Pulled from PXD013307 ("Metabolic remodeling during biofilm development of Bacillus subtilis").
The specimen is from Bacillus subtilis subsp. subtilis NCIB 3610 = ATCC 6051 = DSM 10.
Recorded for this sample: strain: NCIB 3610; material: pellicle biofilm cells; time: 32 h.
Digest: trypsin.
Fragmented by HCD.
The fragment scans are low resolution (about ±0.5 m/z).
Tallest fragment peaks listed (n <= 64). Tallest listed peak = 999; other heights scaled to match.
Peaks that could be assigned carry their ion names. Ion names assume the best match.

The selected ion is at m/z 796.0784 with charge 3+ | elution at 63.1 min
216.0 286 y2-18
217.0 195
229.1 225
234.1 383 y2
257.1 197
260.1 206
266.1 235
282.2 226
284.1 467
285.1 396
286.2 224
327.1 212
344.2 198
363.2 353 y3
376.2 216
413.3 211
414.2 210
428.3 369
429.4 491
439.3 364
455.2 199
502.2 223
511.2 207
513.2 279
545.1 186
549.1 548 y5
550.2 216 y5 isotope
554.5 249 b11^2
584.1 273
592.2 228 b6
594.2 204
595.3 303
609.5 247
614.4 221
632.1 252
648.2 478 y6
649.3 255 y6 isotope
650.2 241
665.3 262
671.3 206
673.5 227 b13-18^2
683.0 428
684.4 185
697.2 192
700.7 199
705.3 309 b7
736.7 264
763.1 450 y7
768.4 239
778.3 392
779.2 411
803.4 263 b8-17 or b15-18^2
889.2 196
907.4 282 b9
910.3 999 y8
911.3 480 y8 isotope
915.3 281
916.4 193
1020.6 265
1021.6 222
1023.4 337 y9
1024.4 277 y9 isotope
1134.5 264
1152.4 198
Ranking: {"[-17.0265]-QAAKPLLDSLSQQIFDVGEESK": "near certain"}
Formula: C105H168N26O37 | Calculated mass: 2385.2064 Da | Precursor mass error: +2.9 ppm | Intensity explained: 36% | Bonds covered: 11 of 21 | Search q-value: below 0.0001 | Source protein: Uncharacterized oxidoreductase YfjR (yfjR, O34969) | Location: 144-165 | Neutral mass: 2385.213 Da